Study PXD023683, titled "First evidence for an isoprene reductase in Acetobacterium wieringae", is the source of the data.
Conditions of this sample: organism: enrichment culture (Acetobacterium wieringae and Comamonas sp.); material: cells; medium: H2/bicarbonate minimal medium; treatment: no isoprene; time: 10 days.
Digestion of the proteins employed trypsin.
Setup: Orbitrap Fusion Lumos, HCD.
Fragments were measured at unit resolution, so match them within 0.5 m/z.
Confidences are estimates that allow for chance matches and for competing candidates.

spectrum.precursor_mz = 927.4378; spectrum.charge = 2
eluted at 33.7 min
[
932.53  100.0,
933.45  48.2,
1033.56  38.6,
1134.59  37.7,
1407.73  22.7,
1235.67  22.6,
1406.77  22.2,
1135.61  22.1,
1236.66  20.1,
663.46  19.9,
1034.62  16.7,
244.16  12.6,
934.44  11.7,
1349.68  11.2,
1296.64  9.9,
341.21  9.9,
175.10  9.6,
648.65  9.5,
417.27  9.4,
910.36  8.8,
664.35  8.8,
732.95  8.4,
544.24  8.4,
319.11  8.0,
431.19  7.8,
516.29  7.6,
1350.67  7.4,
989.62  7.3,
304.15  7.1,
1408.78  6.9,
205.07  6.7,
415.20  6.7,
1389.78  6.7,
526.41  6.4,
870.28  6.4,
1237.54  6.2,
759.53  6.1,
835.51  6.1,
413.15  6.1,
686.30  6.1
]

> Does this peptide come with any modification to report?
Nope.

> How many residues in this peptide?
Length: 17 residues.

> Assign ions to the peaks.
mz,ion
175.10,y1
205.07,b2
304.15,y2
319.11,b3
417.27,y3
431.19,b4-NH3
516.29,y4
663.46,y5
664.35,y5 iso1
759.53,y14-H2O++
835.51,y7
932.53,y8
933.45,y8 iso1
1033.56,y9
1034.62,y9 iso1
1134.59,y10
1135.61,y10 iso1
1235.67,y11
1236.66,y11 iso1
1349.68,y12
1350.67,y12 iso1
1389.78,y13-NH3
1406.77,y13
1407.73,y13 iso1

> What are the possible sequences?
GFNEGNTTTPGDFVIER
Estimated confidence: very strong, 99%

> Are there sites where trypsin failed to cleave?
Missed cleavages: none.